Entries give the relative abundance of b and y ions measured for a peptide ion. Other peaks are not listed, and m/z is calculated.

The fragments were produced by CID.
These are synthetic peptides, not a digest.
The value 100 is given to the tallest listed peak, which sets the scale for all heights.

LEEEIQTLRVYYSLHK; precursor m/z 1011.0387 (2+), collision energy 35
m/z 372.177, Int. 3 b3;
m/z 397.256, Int. 5 y3;
m/z 484.288, Int. 10 y4;
m/z 501.219, Int. 5 b4;
m/z 533.296, Int. 3 y8^2;
m/z 556.801, Int. 3 b9^2;
m/z 589.838, Int. 2 y9^2;
m/z 606.335, Int. 3 b10^2;
m/z 614.303, Int. 3 b5;
m/z 640.362, Int. 2 y10^2;
m/z 647.351, Int. 8 y5;
m/z 687.867, Int. 6 b11^2;
m/z 704.391, Int. 3 y11^2;
m/z 742.362, Int. 5 b6;
m/z 760.933, Int. 10 y12^2;
m/z 769.398, Int. 3 b12^2;
m/z 810.414, Int. 14 y6;
m/z 812.914, Int. 8 b13^2;
m/z 825.454, Int. 17 y13^2;
m/z 843.409, Int. 5 b7;
m/z 869.457, Int. 6 b14^2;
m/z 889.975, Int. 29 y14^2;
m/z 909.483, Int. 13 y7;
m/z 937.986, Int. 76 b15^2;
m/z 954.497, Int. 13 y15^2;
m/z 956.494, Int. 13 b8;
m/z 1065.584, Int. 13 y8;
m/z 1112.595, Int. 13 b9;
m/z 1178.668, Int. 3 y9;
m/z 1211.663, Int. 17 b10;
m/z 1279.716, Int. 11 y10;
m/z 1374.726, Int. 30 b11;
m/z 1407.774, Int. 11 y11;
m/z 1520.858, Int. 6 y12;
m/z 1537.790, Int. 32 b12;
m/z 1624.822, Int. 16 b13;
m/z 1649.901, Int. 2 y13;
m/z 1737.906, Int. 100 b14;
m/z 1778.944, Int. 3 y14;
m/z 1874.965, Int. 11 b15

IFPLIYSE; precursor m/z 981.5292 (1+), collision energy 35
m/z 358.213, Int. 3 b3;
m/z 398.156, Int. 2 y3;
m/z 471.297, Int. 12 b4;
m/z 511.240, Int. 5 y4;
m/z 584.381, Int. 36 b5;
m/z 721.377, Int. 100 y6;
m/z 747.444, Int. 46 b6;
m/z 834.476, Int. 16 b7;
m/z 868.445, Int. 3 y7

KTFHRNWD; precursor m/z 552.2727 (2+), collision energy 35
m/z 230.150, Int. 13 b2;
m/z 295.638, Int. 2 y4^2;
m/z 320.124, Int. 12 y2;
m/z 335.693, Int. 7 b5^2;
m/z 364.167, Int. 17 y5^2;
m/z 377.218, Int. 6 b3;
m/z 392.714, Int. 5 b6^2;
m/z 434.167, Int. 5 y3;
m/z 437.701, Int. 39 y6^2;
m/z 485.754, Int. 95 b7^2;
m/z 488.225, Int. 100 y7^2;
m/z 514.277, Int. 27 b4;
m/z 590.268, Int. 33 y4;
m/z 670.378, Int. 12 b5;
m/z 727.327, Int. 45 y5;
m/z 784.421, Int. 17 b6;
m/z 874.395, Int. 96 y6;
m/z 975.443, Int. 71 y7

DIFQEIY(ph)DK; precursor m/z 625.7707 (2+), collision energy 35
m/z 229.118, Int. 12 b2;
m/z 262.140, Int. 5 y2;
m/z 376.187, Int. 11 b3;
m/z 438.181, Int. 2 y6^2;
m/z 504.245, Int. 9 b4;
m/z 505.169, Int. 39 y3;
m/z 511.715, Int. 100 y7^2;
m/z 568.257, Int. 3 y8^2;
m/z 618.253, Int. 21 y4;
m/z 633.288, Int. 7 b5;
m/z 746.372, Int. 20 b6;
m/z 747.296, Int. 23 y5;
m/z 875.355, Int. 10 y6;
m/z 989.402, Int. 7 b7;
m/z 1022.423, Int. 48 y7;
m/z 1104.429, Int. 3 b8

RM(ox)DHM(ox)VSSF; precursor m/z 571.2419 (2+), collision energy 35
m/z 253.118, Int. 16 y2;
m/z 278.618, Int. 4 b4^2;
m/z 304.144, Int. 4 b2;
m/z 340.150, Int. 12 y3;
m/z 352.136, Int. 68 b5^2;
m/z 401.670, Int. 100 b6^2;
m/z 419.171, Int. 12 b3;
m/z 439.219, Int. 20 y4;
m/z 445.186, Int. 84 b7^2;
m/z 488.702, Int. 44 b8^2;
m/z 556.230, Int. 28 b4;
m/z 586.254, Int. 4 y5;
m/z 703.265, Int. 28 b5;
m/z 723.313, Int. 8 y6;
m/z 802.333, Int. 40 b6;
m/z 889.365, Int. 8 b7

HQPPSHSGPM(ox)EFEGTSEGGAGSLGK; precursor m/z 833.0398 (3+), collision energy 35
m/z 266.125, Int. 5 b2;
m/z 461.272, Int. 1 y5;
m/z 589.330, Int. 1 y7;
m/z 601.256, Int. 2 b11^2;
m/z 646.352, Int. 6 y8;
m/z 674.791, Int. 5 b12^2;
m/z 684.321, Int. 2 b6;
m/z 739.312, Int. 9 b13^2;
m/z 767.823, Int. 1 b14^2;
m/z 775.394, Int. 5 y9;
m/z 818.346, Int. 2 b15^2;
m/z 862.427, Int. 6 y10;
m/z 907.399, Int. 3 y19^2;
m/z 926.384, Int. 4 b17^2;
m/z 954.894, Int. 1 b18^2;
m/z 963.474, Int. 2 y11;
m/z 1018.924, Int. 3 b20^2;
m/z 1020.496, Int. 11 y12;
m/z 1047.435, Int. 2 b21^2;
m/z 1090.951, Int. 1 b22^2;
m/z 1116.497, Int. 100 y23^2;
m/z 1147.493, Int. 2 b23^2;
m/z 1149.538, Int. 5 y13;
m/z 1176.003, Int. 1 b24^2;
m/z 1180.527, Int. 1 y24^2;
m/z 1296.607, Int. 2 y14

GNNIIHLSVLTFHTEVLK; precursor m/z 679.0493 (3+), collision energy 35
m/z 260.197, Int. 2 y2;
m/z 286.115, Int. 7 b3;
m/z 359.265, Int. 3 y3;
m/z 363.711, Int. 10 y6^2;
m/z 399.199, Int. 9 b4;
m/z 437.245, Int. 5 y7^2;
m/z 474.767, Int. 2 b9^2;
m/z 487.769, Int. 4 y8^2;
m/z 488.308, Int. 5 y4;
m/z 512.283, Int. 3 b5;
m/z 531.309, Int. 3 b10^2;
m/z 544.311, Int. 8 y9^2;
m/z 581.833, Int. 3 b11^2;
m/z 589.356, Int. 13 y5;
m/z 593.845, Int. 4 y10^2;
m/z 637.361, Int. 11 y11^2;
m/z 649.342, Int. 9 b6;
m/z 655.367, Int. 6 b12^2;
m/z 693.903, Int. 8 y12^2;
m/z 723.896, Int. 7 b13^2;
m/z 726.414, Int. 24 y6;
m/z 762.426, Int. 46 b7;
m/z 774.420, Int. 4 b14^2;
m/z 818.975, Int. 100 y14^2;
m/z 838.941, Int. 9 b15^2;
m/z 849.458, Int. 3 b8;
m/z 873.483, Int. 16 y7;
m/z 875.517, Int. 20 y15^2;
m/z 888.476, Int. 17 b16^2;
m/z 932.538, Int. 20 y16^2;
m/z 945.018, Int. 23 b17^2;
m/z 948.526, Int. 6 b9;
m/z 974.531, Int. 16 y8;
m/z 1061.610, Int. 5 b10;
m/z 1087.615, Int. 7 y9;
m/z 1162.658, Int. 2 b11;
m/z 1186.683, Int. 1 y10;
m/z 1273.715, Int. 5 y11;
m/z 1386.799, Int. 2 y12

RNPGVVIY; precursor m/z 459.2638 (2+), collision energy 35
m/z 182.081, Int. 35 y1;
m/z 213.116, Int. 2 b4^2;
m/z 271.151, Int. 5 b2;
m/z 295.165, Int. 21 y2;
m/z 312.185, Int. 14 b6^2;
m/z 368.727, Int. 100 b7^2;
m/z 394.234, Int. 8 y3;
m/z 524.294, Int. 13 b5;
m/z 623.362, Int. 45 b6;
m/z 647.376, Int. 5 y6;
m/z 736.446, Int. 57 b7

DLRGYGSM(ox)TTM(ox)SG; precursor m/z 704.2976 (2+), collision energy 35
m/z 229.118, Int. 1 b2;
m/z 310.107, Int. 15 y3;
m/z 331.666, Int. 3 b6^2;
m/z 375.182, Int. 3 b7^2;
m/z 385.219, Int. 21 b3;
m/z 411.154, Int. 10 y4;
m/z 442.241, Int. 6 b4;
m/z 499.224, Int. 5 b9^2;
m/z 512.202, Int. 18 y5;
m/z 549.748, Int. 2 b10^2;
m/z 590.242, Int. 14 y11^2;
m/z 605.304, Int. 100 b5;
m/z 623.266, Int. 53 b11^2;
m/z 646.784, Int. 11 y12^2;
m/z 659.237, Int. 21 y6;
m/z 662.326, Int. 21 b6;
m/z 666.782, Int. 66 b12^2;
m/z 746.270, Int. 11 y7;
m/z 749.358, Int. 16 b7;
m/z 803.291, Int. 33 y8;
m/z 896.393, Int. 37 b8;
m/z 966.354, Int. 5 y9;
m/z 997.441, Int. 29 b9;
m/z 1023.376, Int. 24 y10;
m/z 1098.488, Int. 47 b10;
m/z 1179.477, Int. 4 y11;
m/z 1245.524, Int. 5 b11

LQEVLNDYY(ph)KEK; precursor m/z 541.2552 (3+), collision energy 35
m/z 242.150, Int. 12 b2;
m/z 276.155, Int. 2 y2;
m/z 324.144, Int. 1 y4^2;
m/z 371.193, Int. 4 b3;
m/z 404.250, Int. 2 y3;
m/z 405.675, Int. 4 y5^2;
m/z 463.189, Int. 4 y6^2;
m/z 470.261, Int. 7 b4;
m/z 520.210, Int. 12 y7^2;
m/z 576.752, Int. 11 y8^2;
m/z 583.345, Int. 2 b5;
m/z 626.286, Int. 13 y9^2;
m/z 673.805, Int. 2 b10^2;
m/z 690.808, Int. 100 y10^2;
m/z 738.326, Int. 4 b11^2;
m/z 754.837, Int. 8 y11^2;
m/z 810.343, Int. 2 y5;
m/z 812.415, Int. 1 b7;
m/z 925.370, Int. 2 y6;
m/z 1039.413, Int. 2 y7

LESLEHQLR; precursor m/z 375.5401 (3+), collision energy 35
m/z 175.119, Int. 2 y1;
m/z 243.134, Int. 13 b2;
m/z 277.164, Int. 2 y4^2;
m/z 341.685, Int. 2 y5^2;
m/z 398.227, Int. 2 y6^2;
m/z 416.262, Int. 2 y3;
m/z 441.743, Int. 100 y7^2;
m/z 506.265, Int. 16 y8^2;
m/z 553.320, Int. 1 y4

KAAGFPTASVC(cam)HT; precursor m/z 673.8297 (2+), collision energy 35
m/z 200.139, Int. 2 b2;
m/z 257.124, Int. 7 y2;
m/z 271.176, Int. 2 b3;
m/z 328.198, Int. 2 b4;
m/z 417.155, Int. 11 y3;
m/z 436.700, Int. 3 y8^2;
m/z 475.266, Int. 47 b5;
m/z 516.224, Int. 5 y4;
m/z 545.771, Int. 2 b11^2;
m/z 572.319, Int. 3 b6;
m/z 574.264, Int. 1 y11^2;
m/z 603.255, Int. 12 y5;
m/z 609.782, Int. 3 y12^2;
m/z 614.301, Int. 42 b12^2;
m/z 744.404, Int. 7 b8;
m/z 775.340, Int. 5 y7;
m/z 831.436, Int. 5 b9;
m/z 872.393, Int. 100 y8;
m/z 930.504, Int. 19 b10;
m/z 1019.461, Int. 7 y9;
m/z 1076.483, Int. 11 y10;
m/z 1090.535, Int. 35 b11;
m/z 1147.520, Int. 16 y11;
m/z 1218.557, Int. 14 y12

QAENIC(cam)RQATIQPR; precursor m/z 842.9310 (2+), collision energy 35
m/z 272.172, Int. 11 y2;
m/z 329.146, Int. 3 b3;
m/z 400.230, Int. 9 y3;
m/z 443.188, Int. 2 b4;
m/z 485.283, Int. 2 y8^2;
m/z 513.314, Int. 6 y4;
m/z 556.273, Int. 4 b5;
m/z 565.298, Int. 3 y9^2;
m/z 614.362, Int. 15 y5;
m/z 621.840, Int. 5 y10^2;
m/z 643.320, Int. 3 b11^2;
m/z 678.862, Int. 100 y11^2;
m/z 685.399, Int. 16 y6;
m/z 707.349, Int. 4 b12^2;
m/z 716.303, Int. 2 b6;
m/z 743.383, Int. 11 y12^2;
m/z 755.875, Int. 4 b13^2;
m/z 778.902, Int. 7 y13^2;
m/z 813.458, Int. 41 y7;
m/z 872.404, Int. 7 b7;
m/z 969.559, Int. 2 y8;
m/z 1000.463, Int. 6 b8;
m/z 1071.500, Int. 8 b9;
m/z 1129.589, Int. 2 y9;
m/z 1172.548, Int. 4 b10;
m/z 1242.674, Int. 1 y10;
m/z 1285.632, Int. 11 b11;
m/z 1413.690, Int. 17 b12;
m/z 1510.743, Int. 3 b13